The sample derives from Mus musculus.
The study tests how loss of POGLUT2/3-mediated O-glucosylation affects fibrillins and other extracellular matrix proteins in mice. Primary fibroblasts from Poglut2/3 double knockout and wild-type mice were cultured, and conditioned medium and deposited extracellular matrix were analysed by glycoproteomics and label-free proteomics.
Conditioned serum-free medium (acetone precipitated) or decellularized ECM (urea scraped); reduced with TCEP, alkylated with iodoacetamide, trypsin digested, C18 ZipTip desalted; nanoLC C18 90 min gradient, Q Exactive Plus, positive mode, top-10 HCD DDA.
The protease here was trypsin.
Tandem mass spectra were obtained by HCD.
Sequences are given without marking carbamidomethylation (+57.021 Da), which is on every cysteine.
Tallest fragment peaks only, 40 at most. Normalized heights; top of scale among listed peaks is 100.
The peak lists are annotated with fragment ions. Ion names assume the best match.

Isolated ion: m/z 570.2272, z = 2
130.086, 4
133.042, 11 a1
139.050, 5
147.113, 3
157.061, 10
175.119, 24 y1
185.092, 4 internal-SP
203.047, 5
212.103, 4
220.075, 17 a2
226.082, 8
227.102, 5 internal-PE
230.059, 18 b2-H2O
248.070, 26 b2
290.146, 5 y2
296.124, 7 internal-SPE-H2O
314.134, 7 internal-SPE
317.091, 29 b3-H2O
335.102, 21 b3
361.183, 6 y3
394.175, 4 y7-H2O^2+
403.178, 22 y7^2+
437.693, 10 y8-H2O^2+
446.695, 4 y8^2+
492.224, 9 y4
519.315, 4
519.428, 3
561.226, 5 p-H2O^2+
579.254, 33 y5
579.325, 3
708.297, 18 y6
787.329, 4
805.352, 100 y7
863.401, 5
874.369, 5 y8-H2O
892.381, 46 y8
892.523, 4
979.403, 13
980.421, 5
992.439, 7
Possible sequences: {"CSSPESMADR": "very strong, 99%"}
Mass error: +1.3 ppm
Bond coverage: 8 of 9
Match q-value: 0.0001
From protein: Slit homolog 3 protein (Slit3, Q9WVB4)
Protein positions: 884-893
Species: Mus musculus
Residues whose order the peaks leave open: C1-S2